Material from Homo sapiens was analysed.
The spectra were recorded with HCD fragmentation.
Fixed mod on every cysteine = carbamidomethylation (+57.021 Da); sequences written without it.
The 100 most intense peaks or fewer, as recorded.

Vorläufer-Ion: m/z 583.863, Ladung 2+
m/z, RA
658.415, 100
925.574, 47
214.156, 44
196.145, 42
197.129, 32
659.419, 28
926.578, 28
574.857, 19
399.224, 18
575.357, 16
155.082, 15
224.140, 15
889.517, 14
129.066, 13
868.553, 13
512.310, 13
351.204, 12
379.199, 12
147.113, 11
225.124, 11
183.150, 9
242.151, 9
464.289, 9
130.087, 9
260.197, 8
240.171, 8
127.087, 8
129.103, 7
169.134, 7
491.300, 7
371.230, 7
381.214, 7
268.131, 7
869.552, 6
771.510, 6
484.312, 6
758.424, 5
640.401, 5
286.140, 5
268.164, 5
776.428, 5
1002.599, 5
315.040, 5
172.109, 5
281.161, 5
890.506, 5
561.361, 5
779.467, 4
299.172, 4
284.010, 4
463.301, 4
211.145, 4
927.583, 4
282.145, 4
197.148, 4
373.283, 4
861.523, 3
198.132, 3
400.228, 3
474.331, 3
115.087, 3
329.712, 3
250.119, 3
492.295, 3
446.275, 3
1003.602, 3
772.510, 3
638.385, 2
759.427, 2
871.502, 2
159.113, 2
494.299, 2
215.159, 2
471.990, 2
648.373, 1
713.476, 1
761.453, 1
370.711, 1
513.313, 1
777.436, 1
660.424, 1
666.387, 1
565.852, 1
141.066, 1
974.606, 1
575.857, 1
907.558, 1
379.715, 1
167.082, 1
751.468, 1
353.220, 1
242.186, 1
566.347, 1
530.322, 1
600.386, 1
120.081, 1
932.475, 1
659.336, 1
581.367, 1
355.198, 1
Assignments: 147.11: y1+ +K | 260.20: y2+ +I | 373.28: y3+ +L | 474.33: y4+ +T | 561.36: y5+ +S | 658.42: y6+ +P | 329.71: y6++ | 868.55: y8+ +PL | 925.57: y9+ +G | 242.15: b2+ +QI | 299.17: b3+ +G | 129.10: y1-H2O+ | 130.09: y1-NH3+ | 242.19: y2-H2O+ | 640.40: y6-H2O+ | 907.56: y9-H2O+ | 224.14: b2-H2O+ | 225.12: b2-NH3+ | 281.16: b3-H2O+ | 282.15: b3-NH3+ | 379.20: b4-NH3+ | 491.30: b5-H2O+ | 776.43: b8-H2O+ | 889.52: b9-H2O+ | 890.51: b9-NH3+ | 1002.60: b10-H2O+ | 214.16: a2+ | 574.86: precursor-H2O++ | 127.09: int. GP-CO | 155.08: int. GP | 183.15: int. PL-CO | 211.15: int. PL | 268.13: int. PST-H2O | 268.16: int. IGP | 286.14: int. PST | 399.22: int. LPST | 512.31: int. PSTLI | 215.16: a2+ iso1 | 400.23: int. LPST iso1 | 513.31: int. PSTLI iso1 | 575.36: precursor-H2O++ iso1 | 575.86: precursor-H2O++ iso2 | 659.42: y6+ iso1 | 660.42: y6+ iso2 | 777.44: b8-H2O+ iso1 | 869.55: y8+ iso1 | 926.58: y9+ iso1 | 927.58: y9+ iso2 | 1003.60: b10-H2O+ iso1
Putative peptide: QIGPLPSTLIK
Match confidence: 0.99
Mods: none
Chemical formula: C54H95N13O15
Theoretical neutral mass: 1165.7071 Da
Backbone bonds with an ion: 8 of 10
Observed mass: 1165.711 Da
Residues the ladder does not order: Q1-I2, P4-L5